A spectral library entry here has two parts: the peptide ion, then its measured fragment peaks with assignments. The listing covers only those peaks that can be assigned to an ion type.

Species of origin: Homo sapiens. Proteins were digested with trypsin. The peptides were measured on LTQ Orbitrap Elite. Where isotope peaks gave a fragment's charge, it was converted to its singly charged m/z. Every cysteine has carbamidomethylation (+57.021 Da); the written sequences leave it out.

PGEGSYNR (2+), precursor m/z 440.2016
127.087 / 15.9 a2
136.076 / 7.8 imm. Y
155.082 / 32.5 b2
175.119 / 5.9 y1
284.123 / 9.7 b3
452.226 / 5.2 y3
539.258 / 5.6 y4
596.279 / 34.7 y5
725.322 / 29.3 y6
765.321 / 5.5 y7-NH3
782.343 / 100.0 y7
Confidence: secure, 99%

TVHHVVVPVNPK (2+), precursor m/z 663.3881
110.071 / 9.7 imm. H
129.102 / 4.3 y1-H2O
147.114 / 2.2 y1
173.129 / 1.8 a2
226.156 / 4.5 y2-H2O
237.136 / 1.9 internal VH
244.166 / 20.8 y2
275.125 / 4.9 internal HH
311.173 / 5.7 internal PVN
320.172 / 2.8 b3-H2O
338.182 / 21.3 b3
341.183 / 3.9 y3-NH3
358.211 / 5.2 y3
435.269 / 2.1 internal HVVV
447.248 / 6.0 a4
475.242 / 11.1 b4
537.305 / 2.4 y5-NH3
546.313 / 1.9 a5
554.332 / 18.6 y5
574.309 / 12.7 b5
653.398 / 6.1 y6
673.382 / 7.3 b6
752.465 / 16.7 y7
772.446 / 15.9 b7
851.536 / 17.1 y8
988.592 / 33.5 y9
1082.606 / 3.8 b10
1125.655 / 38.3 y10
1325.772 / 100.0 precursor
Confidence: secure, 99%

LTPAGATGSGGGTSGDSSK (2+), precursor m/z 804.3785
141.102 / 1.8 internal PA-CO
169.097 / 2.7 internal PA
187.144 / 3.0 a2
215.139 / 1.8 b2
226.119 / 1.7 internal PAG
297.158 / 2.9 internal PAGA
398.202 / 2.4 internal PAGAT
580.266 / 1.6 y6
612.325 / 1.5 b7
795.358 / 2.1 y9
795.872 / 3.0 precursor-NH3²⁺
852.374 / 3.1 y10
996.434 / 3.3 y12
1097.472 / 5.5 y13
1168.498 / 1.8 y14
1225.526 / 7.3 y15
1375.616 / 13.1 y17-H2O
1393.621 / 100.0 y17
1494.671 / 6.6 y18
Confidence: secure, 99%

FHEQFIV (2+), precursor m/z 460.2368
118.086 / 30.5 y1
120.081 / 51.4 imm. F
285.135 / 14.3 b2
542.241 / 31.1 b4
661.312 / 16.5 a5
689.307 / 100.0 b5
Confidence: secure, 98%

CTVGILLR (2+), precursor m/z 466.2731
133.043 / 16.8 a1
175.119 / 12.7 y1
234.091 / 36.7 a2
244.076 / 21.1 b2-H2O
262.087 / 20.0 b2
343.145 / 13.7 b3-H2O
401.289 / 20.0 y3
457.271 / 12.6 precursor-H2O²⁺
571.392 / 96.4 y5
670.462 / 100.0 y6
771.510 / 12.0 y7
Confidence: secure, 99%